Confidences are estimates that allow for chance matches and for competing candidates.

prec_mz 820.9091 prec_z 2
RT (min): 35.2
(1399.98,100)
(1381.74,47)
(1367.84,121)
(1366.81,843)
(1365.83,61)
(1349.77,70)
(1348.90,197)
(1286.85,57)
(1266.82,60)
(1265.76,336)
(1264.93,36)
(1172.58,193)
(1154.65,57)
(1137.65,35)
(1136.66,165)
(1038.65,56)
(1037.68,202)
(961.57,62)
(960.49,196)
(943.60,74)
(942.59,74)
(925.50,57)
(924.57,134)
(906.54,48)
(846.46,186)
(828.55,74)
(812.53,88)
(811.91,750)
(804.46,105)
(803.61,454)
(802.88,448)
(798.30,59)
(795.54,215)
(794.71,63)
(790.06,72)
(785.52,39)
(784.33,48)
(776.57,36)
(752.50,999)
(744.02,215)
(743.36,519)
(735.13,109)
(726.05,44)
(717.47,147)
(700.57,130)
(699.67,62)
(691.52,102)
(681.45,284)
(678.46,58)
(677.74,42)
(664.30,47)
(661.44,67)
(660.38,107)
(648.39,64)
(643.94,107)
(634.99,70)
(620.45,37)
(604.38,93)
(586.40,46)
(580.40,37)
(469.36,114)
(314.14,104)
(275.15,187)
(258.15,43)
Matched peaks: 258.15 = b2-NH3; 275.15 = b2; 469.36 = y4; 586.40 = b5-H2O; 604.38 = b5; 643.94 = b11^2; 681.45 = y6; 700.57 = b12^2; 717.47 = b6; 752.50 = y13^2; 795.54 = y7; 811.91 = p-H2O^2; 828.55 = b7-H2O; 846.46 = b7; 906.54 = y8-H2O; 924.57 = y8; 925.50 = y8 M+1; 942.59 = b8-H2O; 960.49 = b8; 961.57 = b8 M+1; 1037.68 = y9; 1038.65 = y9 M+1; 1136.66 = y10; 1137.65 = y10 M+1; 1154.65 = b10-H2O; 1172.58 = b10; 1265.76 = y11; 1266.82 = y11 M+1; 1366.81 = y12; 1367.84 = y12 M+1; 1381.74 = b12-H2O
Suggested sequence: HHTEVLENPDNISK[Label:13C(6)15N(2)]
Assignment confidence: high
Modified residues: a heavy SILAC label on K14
Calculated monoisotopic mass: 1639.8045 Da
Precursor mass error: -0.5 ppm
Explained intensity: 62%
Bond coverage: 11 of 13
Organism: Staphylococcus aureus

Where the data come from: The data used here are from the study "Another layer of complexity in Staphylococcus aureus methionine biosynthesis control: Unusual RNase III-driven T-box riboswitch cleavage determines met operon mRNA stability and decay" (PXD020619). organism=Staphylococcus aureus subsp. aureus str. Newman. Enzyme used for proteolysis: trypsin. Which fragmentation method? CID. Fragment tolerance: 0.5 m/z.